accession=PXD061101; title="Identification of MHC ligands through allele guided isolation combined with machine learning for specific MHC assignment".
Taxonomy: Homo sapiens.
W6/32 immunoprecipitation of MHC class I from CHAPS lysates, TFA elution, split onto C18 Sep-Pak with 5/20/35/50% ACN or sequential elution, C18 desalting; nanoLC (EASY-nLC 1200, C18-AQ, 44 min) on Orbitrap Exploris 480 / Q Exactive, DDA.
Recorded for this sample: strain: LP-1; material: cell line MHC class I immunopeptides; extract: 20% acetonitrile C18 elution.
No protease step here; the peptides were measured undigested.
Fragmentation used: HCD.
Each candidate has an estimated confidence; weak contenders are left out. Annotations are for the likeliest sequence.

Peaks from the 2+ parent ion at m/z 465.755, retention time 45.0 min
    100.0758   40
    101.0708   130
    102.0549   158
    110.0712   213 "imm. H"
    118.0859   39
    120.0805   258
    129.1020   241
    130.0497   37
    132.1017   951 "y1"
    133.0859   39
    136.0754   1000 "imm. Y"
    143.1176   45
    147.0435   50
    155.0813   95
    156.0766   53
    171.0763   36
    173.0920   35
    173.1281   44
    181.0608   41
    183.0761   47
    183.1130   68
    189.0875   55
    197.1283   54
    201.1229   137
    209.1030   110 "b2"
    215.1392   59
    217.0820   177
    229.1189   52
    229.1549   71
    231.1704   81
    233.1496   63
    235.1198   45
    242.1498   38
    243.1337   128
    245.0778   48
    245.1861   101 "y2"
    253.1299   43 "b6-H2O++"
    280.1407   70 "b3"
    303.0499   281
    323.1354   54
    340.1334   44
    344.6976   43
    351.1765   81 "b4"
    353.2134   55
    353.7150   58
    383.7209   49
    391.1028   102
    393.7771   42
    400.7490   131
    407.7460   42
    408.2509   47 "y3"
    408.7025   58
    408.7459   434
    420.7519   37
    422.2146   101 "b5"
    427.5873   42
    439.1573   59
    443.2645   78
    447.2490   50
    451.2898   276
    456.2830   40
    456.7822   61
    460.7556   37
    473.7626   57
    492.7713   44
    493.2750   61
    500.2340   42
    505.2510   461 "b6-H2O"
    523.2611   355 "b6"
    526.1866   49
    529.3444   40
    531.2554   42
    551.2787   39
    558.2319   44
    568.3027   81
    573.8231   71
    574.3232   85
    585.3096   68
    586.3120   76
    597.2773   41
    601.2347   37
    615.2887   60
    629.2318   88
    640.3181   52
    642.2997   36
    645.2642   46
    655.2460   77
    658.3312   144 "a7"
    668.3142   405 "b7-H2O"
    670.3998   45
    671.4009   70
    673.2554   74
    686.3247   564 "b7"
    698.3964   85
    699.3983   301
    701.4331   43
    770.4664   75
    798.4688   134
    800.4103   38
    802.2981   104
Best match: HAAAATYIL
Reliability: 99%
Mods: none | Explained intensity: 41% | Cleavages seen: 7 of 8 | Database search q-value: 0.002 | Protein match: COMM domain-containing protein 3 (COMMD3, Q9UBI1) | Residues whose order the peaks leave open: H1-A2